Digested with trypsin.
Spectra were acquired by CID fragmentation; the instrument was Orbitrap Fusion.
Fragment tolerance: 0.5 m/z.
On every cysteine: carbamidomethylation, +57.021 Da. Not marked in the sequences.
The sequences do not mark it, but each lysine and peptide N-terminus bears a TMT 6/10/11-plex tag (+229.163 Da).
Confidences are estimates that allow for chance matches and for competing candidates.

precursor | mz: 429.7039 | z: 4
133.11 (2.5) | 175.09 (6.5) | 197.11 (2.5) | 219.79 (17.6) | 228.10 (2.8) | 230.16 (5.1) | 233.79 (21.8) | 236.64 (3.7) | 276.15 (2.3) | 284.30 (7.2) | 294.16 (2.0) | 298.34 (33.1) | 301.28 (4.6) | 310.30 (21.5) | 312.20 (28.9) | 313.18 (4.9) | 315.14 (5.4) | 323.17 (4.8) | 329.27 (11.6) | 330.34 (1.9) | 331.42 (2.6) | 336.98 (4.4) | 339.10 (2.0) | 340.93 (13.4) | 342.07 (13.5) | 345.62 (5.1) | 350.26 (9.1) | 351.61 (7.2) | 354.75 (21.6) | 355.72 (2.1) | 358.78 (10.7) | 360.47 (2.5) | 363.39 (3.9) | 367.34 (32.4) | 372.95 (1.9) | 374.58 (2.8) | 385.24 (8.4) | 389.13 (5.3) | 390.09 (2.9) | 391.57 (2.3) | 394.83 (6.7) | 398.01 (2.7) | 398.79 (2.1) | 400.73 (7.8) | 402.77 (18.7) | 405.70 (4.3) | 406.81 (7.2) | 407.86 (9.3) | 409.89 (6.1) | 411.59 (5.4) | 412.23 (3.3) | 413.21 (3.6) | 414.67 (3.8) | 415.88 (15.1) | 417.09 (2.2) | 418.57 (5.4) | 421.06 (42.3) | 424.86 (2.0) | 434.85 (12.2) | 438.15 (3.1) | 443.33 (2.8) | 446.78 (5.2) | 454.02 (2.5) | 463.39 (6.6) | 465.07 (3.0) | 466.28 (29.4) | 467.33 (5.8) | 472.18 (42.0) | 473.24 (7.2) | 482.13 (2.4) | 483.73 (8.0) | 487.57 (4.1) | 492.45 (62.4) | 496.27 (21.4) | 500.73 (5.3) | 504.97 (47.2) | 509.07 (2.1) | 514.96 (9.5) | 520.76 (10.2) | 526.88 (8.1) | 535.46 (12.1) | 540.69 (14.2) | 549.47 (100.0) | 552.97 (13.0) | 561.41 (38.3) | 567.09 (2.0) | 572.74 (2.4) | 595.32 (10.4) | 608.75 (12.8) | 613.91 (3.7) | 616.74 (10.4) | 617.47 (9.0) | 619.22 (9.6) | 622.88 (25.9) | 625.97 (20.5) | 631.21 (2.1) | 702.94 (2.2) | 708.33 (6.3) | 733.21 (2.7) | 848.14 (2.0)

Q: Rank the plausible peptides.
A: VHELCDNFCHR
Estimated confidence: confident

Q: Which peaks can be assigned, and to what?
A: 175.09 (y1) | 233.79 (b2++) | 294.16 (y2-H2O) | 298.34 (b3++) | 310.30 (y4++) | 312.20 (y2) | 329.27 (b1) | 354.75 (b4++) | 367.34 (y5++) | 434.85 (b5++) | 466.28 (b2) | 467.33 (b2 isotope) | 472.18 (y3) | 473.24 (y3 isotope) | 492.45 (b6++) | 504.97 (y7++) | 549.47 (b7++) | 561.41 (y8++) | 595.32 (b3) | 619.22 (y4) | 622.88 (b8++) | 625.97 (y9++) | 708.33 (b4) | 733.21 (y5)

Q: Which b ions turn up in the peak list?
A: b1, b2, b3, b4, b5, b6, b7 and b8.

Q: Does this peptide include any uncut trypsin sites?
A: No missed cleavages.

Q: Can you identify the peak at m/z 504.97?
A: The identity of the m/z 504.97 peak is y7++: the last 7 residues (CDNFCHR), charge 2+.

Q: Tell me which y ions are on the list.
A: y1, y2, y3, y4, y5, y7, y8 and y9.